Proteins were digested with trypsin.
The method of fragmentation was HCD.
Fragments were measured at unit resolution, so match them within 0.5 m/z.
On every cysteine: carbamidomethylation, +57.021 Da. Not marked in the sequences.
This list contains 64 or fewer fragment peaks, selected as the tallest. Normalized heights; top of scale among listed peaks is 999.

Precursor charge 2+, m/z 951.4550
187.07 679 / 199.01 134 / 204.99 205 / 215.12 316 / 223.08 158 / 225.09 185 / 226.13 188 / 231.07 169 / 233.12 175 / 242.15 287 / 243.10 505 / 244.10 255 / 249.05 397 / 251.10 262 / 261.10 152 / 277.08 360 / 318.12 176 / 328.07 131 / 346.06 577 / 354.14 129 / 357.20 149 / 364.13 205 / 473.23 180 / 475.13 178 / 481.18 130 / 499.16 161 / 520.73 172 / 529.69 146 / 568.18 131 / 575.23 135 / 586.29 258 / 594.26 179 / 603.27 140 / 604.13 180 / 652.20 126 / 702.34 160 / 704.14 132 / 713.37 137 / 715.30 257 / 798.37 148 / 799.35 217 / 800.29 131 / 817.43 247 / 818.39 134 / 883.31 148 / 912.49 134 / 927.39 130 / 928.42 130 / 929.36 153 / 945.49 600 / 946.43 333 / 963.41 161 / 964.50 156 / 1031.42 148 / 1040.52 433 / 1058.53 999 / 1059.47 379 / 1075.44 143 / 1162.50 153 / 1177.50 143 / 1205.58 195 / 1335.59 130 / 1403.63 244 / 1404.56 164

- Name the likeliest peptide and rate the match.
  1. LQDKTETELFESYIEG	firm, 99%

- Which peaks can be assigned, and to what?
  b9: 1058.53
y2-H2O: 187.07
b8: 945.49
b9-H2O: 1040.52
b9 isotope: 1059.47
b8 isotope: 946.43
b2: 242.15
b5: 586.29
b6: 715.30
b12-H2O: 1403.63
b7-NH3: 799.35
y2: 204.99
b10: 1205.58
b2-NH3: 225.09
b8++: 473.23
y3: 318.12
b12-H2O isotope: 1404.56
b3: 357.20
b7-H2O: 798.37
b10++: 603.27
b7-NH3 isotope: 800.29
y5: 568.18
b8-H2O: 927.39
y4: 481.18

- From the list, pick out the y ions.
  y2, y3, y4 and y5.

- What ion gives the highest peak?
  Ion b9 is the peak at m/z 1058.53: the first 9 residues (LQDKTETEL), charge 1+.

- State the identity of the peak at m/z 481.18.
  m/z 481.18 is y4: the last 4 residues (YIEG), charge 1+.

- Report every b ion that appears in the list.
  b2, b3, b5, b6, b8, b9 and b10.